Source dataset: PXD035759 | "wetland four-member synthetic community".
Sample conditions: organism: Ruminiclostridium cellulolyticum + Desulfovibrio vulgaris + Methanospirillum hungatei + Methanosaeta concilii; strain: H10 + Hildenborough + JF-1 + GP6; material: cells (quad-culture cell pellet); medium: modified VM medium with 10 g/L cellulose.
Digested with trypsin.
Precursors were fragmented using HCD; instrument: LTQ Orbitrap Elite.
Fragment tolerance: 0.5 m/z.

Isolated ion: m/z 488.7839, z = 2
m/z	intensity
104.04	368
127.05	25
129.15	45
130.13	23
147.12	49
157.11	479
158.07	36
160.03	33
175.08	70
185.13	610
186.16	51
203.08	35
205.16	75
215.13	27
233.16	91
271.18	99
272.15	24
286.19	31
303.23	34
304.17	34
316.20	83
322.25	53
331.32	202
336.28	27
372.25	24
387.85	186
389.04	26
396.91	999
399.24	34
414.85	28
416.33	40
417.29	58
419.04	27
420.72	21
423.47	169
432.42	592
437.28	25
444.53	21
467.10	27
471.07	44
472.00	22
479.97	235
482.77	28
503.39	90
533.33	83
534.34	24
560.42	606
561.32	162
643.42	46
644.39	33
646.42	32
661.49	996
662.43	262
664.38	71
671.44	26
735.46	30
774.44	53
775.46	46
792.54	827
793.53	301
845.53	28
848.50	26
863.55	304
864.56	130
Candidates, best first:
#1 LAMTGSIRK	99%
Mods: none; Formula: C41H77N13O12S; Theoretical neutral mass: 975.5535 Da; Explained intensity: 85%; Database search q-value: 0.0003; Protein's organism: Ruminiclostridium cellulolyticum; Observed mass: 975.553 Da
Peak assignments:
104.04	368	imm(M)
127.05	25	?
129.15	45	y_1-H2O
130.13	23	?
147.12	49	y_1
157.11	479	a_2
158.07	36	?
160.03	33	?
175.08	70	?
185.13	610	b_2
186.16	51	?
203.08	35	?
205.16	75	?
215.13	27	?
233.16	91	?
271.18	99	?
272.15	24	?
286.19	31	y_2-NH3
303.23	34	y_2
304.17	34	?
316.20	83	b_3
322.25	53	?
331.32	202	y_6++
336.28	27	?
372.25	24	?
387.85	186	y_7-H2O++
389.04	26	?
396.91	999	y_7++
399.24	34	?
414.85	28	?
416.33	40	y_3
417.29	58	b_4
419.04	27	?
420.72	21	?
423.47	169	y_8-H2O++
432.42	592	y_8++
437.28	25	?
444.53	21	?
467.10	27	?
471.07	44	?
472.00	22	?
479.97	235	p-H2O++
482.77	28	?
503.39	90	y_4
533.33	83	a_6
534.34	24	?
560.42	606	y_5
561.32	162	?
643.42	46	y_6-H2O
644.39	33	?
646.42	32	a_7
661.49	996	y_6
662.43	262	y_6 isotope
664.38	71	?
671.44	26	?
735.46	30	?
774.44	53	y_7-H2O
775.46	46	?
792.54	827	y_7
793.53	301	y_7 isotope
845.53	28	y_8-H2O
848.50	26	?
863.55	304	y_8
864.56	130	y_8 isotope